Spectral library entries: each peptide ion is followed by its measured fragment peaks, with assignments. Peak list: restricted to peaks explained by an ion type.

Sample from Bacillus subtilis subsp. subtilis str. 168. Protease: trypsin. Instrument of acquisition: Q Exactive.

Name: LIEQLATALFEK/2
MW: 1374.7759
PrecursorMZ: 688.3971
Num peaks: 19
102.06 15 E immonium
120.08 17 F immonium
129.10 17 y1-H2O
130.09 11 y1-NH3
147.11 15 y1
199.18 100 a2
215.14 20 int IE-CO
227.18 44 b2
240.10 9 int EQ-H2O
243.13 15 int IE
258.11 21 int EQ
356.22 13 b3
484.28 8 b4
708.40 14 y6
779.43 31 y7
892.51 21 y8
1003.55 15 y9-NH3
1020.57 11 y9
1149.62 36 y10
How sure: near certain, 99%

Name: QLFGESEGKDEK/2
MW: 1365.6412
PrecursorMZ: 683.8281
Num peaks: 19
101.07 4 a1
120.08 100 F immonium
129.10 33 y1-H2O
130.09 14 y1-NH3
147.11 26 y1
187.07 9 int GE
214.16 84 a2
224.14 32 b2-H2O
242.15 32 b2
258.15 27 y2-H2O
276.15 27 y2
372.19 18 b3-NH3
389.22 9 b3
391.18 9 y3
576.30 26 y5
792.37 42 y7
921.41 7 y8
978.44 28 y9
1125.51 46 y10
How sure: near certain, 99%

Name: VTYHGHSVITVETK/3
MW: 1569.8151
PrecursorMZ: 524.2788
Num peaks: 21
102.06 8 E immonium
110.07 68 H immonium
129.10 75 y1-H2O
130.09 37 y1-NH3
136.08 100 Y immonium
147.11 60 y1
173.13 48 a2
195.09 10 int HG
201.12 29 b2
230.15 11 y2-H2O
248.16 56 y2
301.13 15 int YH
359.19 12 y3-H2O
377.20 12 y3
382.68 9 b7-H2O++
402.18 7 int TYH
577.32 37 y5
690.41 25 y6
876.50 9 y8
1070.58 9 y10
1077.54 10 b10-H2O
How sure: near certain, 99%

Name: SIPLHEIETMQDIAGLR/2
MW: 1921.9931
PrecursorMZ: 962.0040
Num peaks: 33
110.07 51 H immonium
173.13 25 a2
175.12 17 y1
183.15 14 int IP-CO
201.12 17 b2
211.14 13 int IP
251.15 5 int LH
267.11 23 int HE
298.18 13 b3
345.22 7 y3
348.20 26 int PLH
380.19 8 int LHE
416.26 10 y4
477.25 30 int PLHE
520.32 5 a5
529.35 21 y5
548.32 7 b5
590.33 19 int PLHEI
644.37 5 y6
677.36 10 b6
719.37 8 int PLHEIE
772.43 9 y7
818.41 5 b15++
903.47 10 y8
1004.52 28 y9
1133.56 52 y10
1246.65 64 y11
1357.68 5 y12-H2O
1375.69 63 y12
1512.75 77 y13
1704.87 10 y15-H2O
1722.89 100 y15
1923.01 33 p
How sure: near certain, 99%